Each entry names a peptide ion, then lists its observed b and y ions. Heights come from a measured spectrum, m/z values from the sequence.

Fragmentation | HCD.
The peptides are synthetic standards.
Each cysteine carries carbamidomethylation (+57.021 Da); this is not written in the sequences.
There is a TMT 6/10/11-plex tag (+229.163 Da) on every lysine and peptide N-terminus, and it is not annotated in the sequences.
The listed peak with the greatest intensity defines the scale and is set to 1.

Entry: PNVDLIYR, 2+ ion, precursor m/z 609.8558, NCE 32
> 175.1190 <0.66> = y1+
> 338.1823 <0.05> = y2+
> 441.2659 <0.05> = b2+
> 451.2664 <0.05> = y3+
> 564.3504 <0.70> = y4+
> 655.3613 <1.00> = b4+
> 679.3774 <0.05> = y5+
> 768.4453 <0.58> = b5+
> 778.4457 <0.06> = y6+
> 881.5294 <0.52> = b6+
> 892.4887 <0.11> = y7+
> 1044.5928 <0.33> = b7+

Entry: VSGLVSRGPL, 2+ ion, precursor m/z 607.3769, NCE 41
> 132.1019 <0.01> = y1+
> 229.1547 <0.85> = y2+
> 286.1761 <0.37> = y3+
> 329.2386 <0.58> = b1+
> 416.2707 <0.17> = b2+
> 442.2773 <0.09> = y4+
> 464.7925 <0.56> = b7++
> 473.2921 <0.40> = b3+
> 493.3032 <0.13> = b8++
> 529.3093 <0.11> = y5+
> 541.8296 <0.08> = b9++
> 586.3762 <1.00> = b4+
> 628.3777 <0.10> = y6+
> 685.4446 <0.53> = b5+
> 741.4617 <0.04> = y7+
> 772.4766 <0.27> = b6+
> 798.4832 <0.15> = y8+
> 885.5153 <0.55> = y9+
> 985.5992 <0.06> = b8+

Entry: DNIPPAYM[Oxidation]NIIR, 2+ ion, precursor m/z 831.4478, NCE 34
> 175.1190 <0.18> = y1+
> 288.2030 <0.04> = y2+
> 345.1971 <0.32> = b1+
> 401.2871 <0.02> = y3+
> 459.2401 <0.88> = b2+
> 497.2629 <0.02> = y8++
> 515.3300 <0.04> = y4+
> 545.7893 <0.04> = y9++
> 572.3242 <1.00> = b3+
> 669.3769 <0.10> = b4+
> 837.4668 <0.12> = b6+
> 993.5186 <0.03> = y8+
> 1000.5301 <0.05> = b7+
> 1090.5714 <0.24> = y9+
> 1203.6554 <0.02> = y10+
> 1261.6084 <0.01> = b9+
> 1317.6984 <0.02> = y11+
> 1487.7766 <0.01> = b11+

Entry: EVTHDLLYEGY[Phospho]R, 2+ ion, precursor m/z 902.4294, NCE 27
> 175.1190 <0.26> = y1+
> 359.2128 <0.45> = b1+
> 458.2812 <0.45> = b2+
> 475.1701 <0.48> = y3+
> 559.3289 <0.33> = b3+
> 696.3878 <0.23> = b4+
> 723.3267 <0.08> = y11++
> 767.2760 <0.27> = y5+
> 811.4147 <1.00> = b5+
> 924.4988 <0.20> = b6+
> 993.4442 <0.87> = y7+
> 1037.5829 <0.21> = b7+
> 1108.4711 <0.15> = y8+
> 1200.6462 <0.16> = b8+
> 1245.5300 <0.22> = y9+
> 1329.6888 <0.22> = b9+
> 1346.5776 <0.20> = y10+
> 1445.6461 <0.16> = y11+
> 1629.7399 <0.11> = b11+

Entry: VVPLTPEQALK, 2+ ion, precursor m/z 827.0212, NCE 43
> 329.2386 <1.00> = b1+
> 376.2757 <0.28> = y1+
> 428.3070 <0.48> = b2+
> 457.7791 <0.01> = y6++
> 489.3598 <0.15> = y2+
> 525.3598 <0.03> = b3+
> 560.3969 <0.12> = y3+
> 638.4438 <0.08> = b4+
> 688.4555 <0.07> = y4+
> 739.4915 <0.05> = b5+
> 817.4981 <0.02> = y5+
> 914.5508 <0.21> = y6+
> 1015.5985 <0.04> = y7+
> 1225.7354 <0.06> = y9+